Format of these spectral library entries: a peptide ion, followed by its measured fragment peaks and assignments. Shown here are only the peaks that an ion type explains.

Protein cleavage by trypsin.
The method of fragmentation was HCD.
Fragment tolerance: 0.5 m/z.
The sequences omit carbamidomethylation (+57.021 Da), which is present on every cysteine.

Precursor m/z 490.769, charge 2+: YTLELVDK
(129.3,44) y1-H2O
(130.2,46) y1-NH3
(147.1,32) y1
(237.2,91) a2
(244.2,38) y2-H2O
(247.2,28) b2-H2O
(262.2,51) y2
(265.2,68) b2
(302.3,51) y5 2+
(360.3,60) b3-H2O
(361.3,44) y3
(474.3,36) y4
(603.5,43) y5
(716.5,93) y6
(817.5,100) y7
Confidence: firm, 99%

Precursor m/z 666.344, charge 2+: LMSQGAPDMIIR
(175.2,27) y1
(217.2,36) a2
(245.2,42) b2
(532.5,24) y4
(588.3,26) b6
(744.5,53) y6
(772.5,26) a8
(872.6,100) y8
(873.6,21) y8 isotope
(1000.7,27) y9
(1087.7,55) y10
(1088.8,25) y10 isotope
Confidence: firm, 99%